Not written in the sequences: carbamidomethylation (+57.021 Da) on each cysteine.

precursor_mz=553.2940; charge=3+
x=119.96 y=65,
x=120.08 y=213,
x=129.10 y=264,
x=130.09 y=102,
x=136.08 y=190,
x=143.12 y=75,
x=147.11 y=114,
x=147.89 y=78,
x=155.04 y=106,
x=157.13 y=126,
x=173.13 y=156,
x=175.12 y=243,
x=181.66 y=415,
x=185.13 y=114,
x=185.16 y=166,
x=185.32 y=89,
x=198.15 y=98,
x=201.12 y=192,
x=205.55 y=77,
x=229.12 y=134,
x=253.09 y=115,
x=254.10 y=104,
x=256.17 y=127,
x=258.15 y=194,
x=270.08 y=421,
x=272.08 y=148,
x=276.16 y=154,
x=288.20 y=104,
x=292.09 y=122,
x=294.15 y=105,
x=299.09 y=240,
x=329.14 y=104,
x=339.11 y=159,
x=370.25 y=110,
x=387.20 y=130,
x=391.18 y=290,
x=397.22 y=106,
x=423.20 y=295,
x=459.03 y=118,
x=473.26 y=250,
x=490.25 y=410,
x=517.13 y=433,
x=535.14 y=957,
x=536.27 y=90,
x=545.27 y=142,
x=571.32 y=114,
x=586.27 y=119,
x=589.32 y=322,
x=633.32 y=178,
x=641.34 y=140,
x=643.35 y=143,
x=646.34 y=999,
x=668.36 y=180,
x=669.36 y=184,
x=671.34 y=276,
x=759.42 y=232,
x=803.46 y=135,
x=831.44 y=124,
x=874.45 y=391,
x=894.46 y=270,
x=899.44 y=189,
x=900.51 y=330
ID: IAGGVDSALDIGVVDEK
Probability correct: 99%
Elemental formula: C71H120N18O27
Calculated monoisotopic mass: 1656.8570 Da
Precursor error: +1.9 ppm
Intensity explained: 35%
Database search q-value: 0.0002
Labelled peaks: y1-H2O = 129.10, y1-NH3 = 130.09, y1 = 147.11, a2 = 157.13, b2 = 185.13, internal-GVV = 256.17, y2-H2O = 258.15, y2 = 276.16, internal-GGVD = 329.14, y3 = 391.18, y4 = 490.25, y5 = 589.32, y6 = 646.34, b8 = 671.34, y7 = 759.42, y8 = 874.45, b10 = 899.44

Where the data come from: The sample derives from Mycobacterium tuberculosis H37Rv. Peptides were produced with trypsin as the protease. Run on Orbitrap Eclipse.